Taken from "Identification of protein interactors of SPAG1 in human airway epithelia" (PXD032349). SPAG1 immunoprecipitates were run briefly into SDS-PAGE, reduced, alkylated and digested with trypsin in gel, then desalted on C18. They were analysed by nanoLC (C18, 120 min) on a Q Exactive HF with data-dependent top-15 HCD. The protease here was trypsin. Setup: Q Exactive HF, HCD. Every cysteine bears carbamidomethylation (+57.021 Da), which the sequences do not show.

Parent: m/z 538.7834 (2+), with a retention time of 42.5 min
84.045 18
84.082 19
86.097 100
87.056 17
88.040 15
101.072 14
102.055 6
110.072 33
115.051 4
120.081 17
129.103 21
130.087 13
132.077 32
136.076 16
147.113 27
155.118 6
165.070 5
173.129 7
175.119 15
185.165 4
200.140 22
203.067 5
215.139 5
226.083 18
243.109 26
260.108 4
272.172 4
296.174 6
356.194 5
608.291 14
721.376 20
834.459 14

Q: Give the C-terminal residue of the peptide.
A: It is lysine (K).

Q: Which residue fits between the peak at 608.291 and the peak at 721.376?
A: They sit 113.085 apart, and that matches leucine or isoleucine (L/I) (residue mass 113.084).

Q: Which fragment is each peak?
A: {"86.097": "imm L/I", "147.113": "y1", "243.109": "b2", "129.103": "y1-H2O", "721.376": "y6", "84.082": "imm K-NH3", "84.045": "imm Q-NH3", "226.083": "b2-NH3", "87.056": "a1", "101.072": "imm Q", "834.459": "y7", "608.291": "y5", "130.087": "y1-NH3", "356.194": "b3", "260.108": "int QM"}

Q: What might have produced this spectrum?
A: NQLIQMAMK [high, 99%]

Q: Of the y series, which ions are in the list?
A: y1, y5, y6 and y7.

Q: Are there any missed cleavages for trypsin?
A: Missed cleavages: none.

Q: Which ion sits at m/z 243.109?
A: Peak at m/z 243.109, assigned b2: the first 2 residues (NQ), charge 1+.